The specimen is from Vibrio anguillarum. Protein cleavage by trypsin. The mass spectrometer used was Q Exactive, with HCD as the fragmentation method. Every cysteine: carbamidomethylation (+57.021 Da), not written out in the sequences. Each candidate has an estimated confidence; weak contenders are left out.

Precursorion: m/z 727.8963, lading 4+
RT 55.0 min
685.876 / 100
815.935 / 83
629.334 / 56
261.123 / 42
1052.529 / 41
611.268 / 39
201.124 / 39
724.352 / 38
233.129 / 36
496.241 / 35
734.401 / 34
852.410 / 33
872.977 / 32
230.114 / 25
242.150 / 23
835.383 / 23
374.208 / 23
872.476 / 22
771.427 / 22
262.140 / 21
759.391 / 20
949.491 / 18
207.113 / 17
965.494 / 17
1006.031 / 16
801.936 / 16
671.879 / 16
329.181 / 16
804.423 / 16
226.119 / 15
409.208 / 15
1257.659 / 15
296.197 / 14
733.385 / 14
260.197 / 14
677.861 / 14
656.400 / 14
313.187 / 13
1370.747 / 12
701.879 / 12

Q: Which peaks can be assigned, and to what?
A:
ion	m/z
y2 +DK	262.140
y3 +F	409.208
y4 +S	496.241
y5 +D	611.268
y6 +L	724.352
y7 +Q	852.410
y8 +I	965.494
y9 +S	1052.529
b11	1257.659
b11(2+)	629.334
b12 +I	1370.747
b12(2+)	685.876
b13(2+) +P	734.401
b14(2+) +Y	815.935
b15(2+) +L	872.476
y7-NH3	835.383
b2-H2O	226.119
internal LS	201.124
internal PY-CO	233.129
internal IQ	242.150
internal PY	261.123
internal SIQ	329.181
internal IPY	374.208
b15(2+) isotope	872.977

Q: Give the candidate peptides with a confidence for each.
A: KDFGTRPQVLDIPYLLSIQLDSFDK
Chance of being right: 99%

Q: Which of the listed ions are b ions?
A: b11, b12, b13, b14 and b15.

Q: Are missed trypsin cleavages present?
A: 1 missed: after K1.

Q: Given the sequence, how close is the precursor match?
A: Theory gives m/z 727.8918; the error is then +6.1 ppm.